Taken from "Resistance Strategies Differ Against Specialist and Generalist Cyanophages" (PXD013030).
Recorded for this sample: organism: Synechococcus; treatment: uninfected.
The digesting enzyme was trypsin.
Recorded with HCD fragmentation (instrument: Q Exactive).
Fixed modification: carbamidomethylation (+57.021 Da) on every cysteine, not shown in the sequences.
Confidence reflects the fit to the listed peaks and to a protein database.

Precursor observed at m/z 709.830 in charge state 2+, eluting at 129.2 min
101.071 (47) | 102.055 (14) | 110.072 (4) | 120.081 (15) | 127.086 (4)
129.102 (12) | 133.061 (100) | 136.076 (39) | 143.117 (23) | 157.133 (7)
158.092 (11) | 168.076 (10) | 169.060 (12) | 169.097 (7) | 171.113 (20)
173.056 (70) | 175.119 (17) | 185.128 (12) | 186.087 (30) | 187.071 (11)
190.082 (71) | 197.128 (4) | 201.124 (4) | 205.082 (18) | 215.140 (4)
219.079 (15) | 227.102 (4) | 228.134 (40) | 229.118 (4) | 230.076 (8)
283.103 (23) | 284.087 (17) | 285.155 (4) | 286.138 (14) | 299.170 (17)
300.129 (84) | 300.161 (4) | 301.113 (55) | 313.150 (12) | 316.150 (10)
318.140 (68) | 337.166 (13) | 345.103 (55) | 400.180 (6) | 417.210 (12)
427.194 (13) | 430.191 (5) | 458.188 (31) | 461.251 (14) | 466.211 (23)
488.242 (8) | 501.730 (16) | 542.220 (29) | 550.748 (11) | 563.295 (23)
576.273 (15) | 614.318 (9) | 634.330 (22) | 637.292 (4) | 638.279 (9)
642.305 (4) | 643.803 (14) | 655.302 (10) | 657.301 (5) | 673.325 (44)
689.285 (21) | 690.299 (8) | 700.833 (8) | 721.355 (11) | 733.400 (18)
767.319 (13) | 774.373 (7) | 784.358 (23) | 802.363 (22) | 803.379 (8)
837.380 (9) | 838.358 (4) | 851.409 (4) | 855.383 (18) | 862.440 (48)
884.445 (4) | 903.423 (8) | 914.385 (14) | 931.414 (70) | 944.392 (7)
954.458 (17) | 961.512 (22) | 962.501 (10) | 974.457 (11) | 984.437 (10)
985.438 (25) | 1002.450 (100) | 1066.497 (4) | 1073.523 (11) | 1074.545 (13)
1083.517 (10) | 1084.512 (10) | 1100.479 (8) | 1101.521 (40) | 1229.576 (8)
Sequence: FPSQNDLEAVQGN (98%)
PTMs: none
Chemical formula: C60H91N17O23
Matched intensity: 49%
Bond coverage: 6 of 12
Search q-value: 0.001
Observed mass: 1417.645 Da
Residues the ladder does not order: F1-D6, L7-E8
Matched peaks:
imm(Q): 101.07
imm(E): 102.06
imm(F): 120.08
y1: 133.06
y2-NH3: 173.06
y2: 190.08
int(VQG): 285.16
int(AVQ): 299.17
y3-H2O: 300.13
y3-NH3: 301.11
int(PSQ): 313.15
y3: 318.14
y4-NH3: 400.18
y4: 417.21
int(PSQN): 427.19
y5: 488.24
int(PSQND): 542.22
int(PSQNDL): 655.30
b6: 689.29
b7-H2O: 784.36
a8: 903.42
b8-NH3: 914.39
b8: 931.41
a9: 974.46
b9-H2O: 984.44
b9: 1002.45
a10: 1073.52
b10-H2O: 1083.52
b10-H2O isotope: 1084.51
b10: 1101.52
b11: 1229.58